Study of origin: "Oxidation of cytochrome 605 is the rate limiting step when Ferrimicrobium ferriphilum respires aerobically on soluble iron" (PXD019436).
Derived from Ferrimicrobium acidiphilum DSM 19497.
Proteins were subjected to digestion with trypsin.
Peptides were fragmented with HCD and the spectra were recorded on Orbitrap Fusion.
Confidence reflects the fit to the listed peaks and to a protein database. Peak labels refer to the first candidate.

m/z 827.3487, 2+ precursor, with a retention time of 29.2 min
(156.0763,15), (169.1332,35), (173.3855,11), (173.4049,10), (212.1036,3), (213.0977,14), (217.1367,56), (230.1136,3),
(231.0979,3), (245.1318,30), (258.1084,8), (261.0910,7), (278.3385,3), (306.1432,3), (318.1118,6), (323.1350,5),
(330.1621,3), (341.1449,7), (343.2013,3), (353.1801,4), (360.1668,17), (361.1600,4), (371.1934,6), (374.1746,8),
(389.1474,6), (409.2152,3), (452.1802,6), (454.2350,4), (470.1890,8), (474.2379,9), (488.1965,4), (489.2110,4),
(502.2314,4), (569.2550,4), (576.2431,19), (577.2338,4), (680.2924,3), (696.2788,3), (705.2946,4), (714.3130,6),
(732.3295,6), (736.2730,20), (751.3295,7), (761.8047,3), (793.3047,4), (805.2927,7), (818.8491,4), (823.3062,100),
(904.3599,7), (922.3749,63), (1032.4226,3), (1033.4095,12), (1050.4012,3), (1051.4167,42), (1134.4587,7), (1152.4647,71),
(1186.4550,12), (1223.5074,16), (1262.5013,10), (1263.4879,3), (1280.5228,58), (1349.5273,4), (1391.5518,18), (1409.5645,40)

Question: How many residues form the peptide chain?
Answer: Length: 15 residues.

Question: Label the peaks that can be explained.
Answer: 156.0763 y1 +H, 213.0977 y2 +G, 360.1668 y3 +F, 489.2110 y4 +E, 576.2431 y5 +S, 736.2730 y6 +C[Carbamidomethyl], 823.3062 y7 +S, 922.3749 y8 +V, 1051.4167 y9 +E, 1152.4647 y10 +T, 1223.5074 y11 +A, 1280.5228 y12 +G, 1409.5645 y13 +E, 245.1318 b2 +LM, 374.1746 b3 +E, 502.2314 b5 +GA, 732.3295 b7 +TE, 805.2927 y7-18, 904.3599 y8-18, 1033.4095 y9-18, 1134.4587 y10-18, 1262.5013 y12-18, 1391.5518 y13-18, 696.2788 y13-18^2, 761.8047 y14-18^2, 714.3130 b7-18, 217.1367 a2, 474.2379 a5, 212.1036 int. GAT-18, 230.1136 int. GAT, 231.0979 int. TE, 258.1084 int. EGA, 261.0910 int. ME, 318.1118 int. MEG, 389.1474 int. MEGA

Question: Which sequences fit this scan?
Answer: LMEGATEVSC[Carbamidomethyl]SEFGH (prob. 99%)

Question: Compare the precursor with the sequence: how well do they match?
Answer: By calculation the m/z is 827.3478, which means an error of +1.1 ppm.

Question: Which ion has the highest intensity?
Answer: Assignment for m/z 823.3062: y7, i.e. the last 7 residues (SCSEFGH), charge 1+.

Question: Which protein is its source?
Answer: Isocitrate dehydrogenase [NADP] (icd2, A0A0D8FUQ2), residues 378 to 392.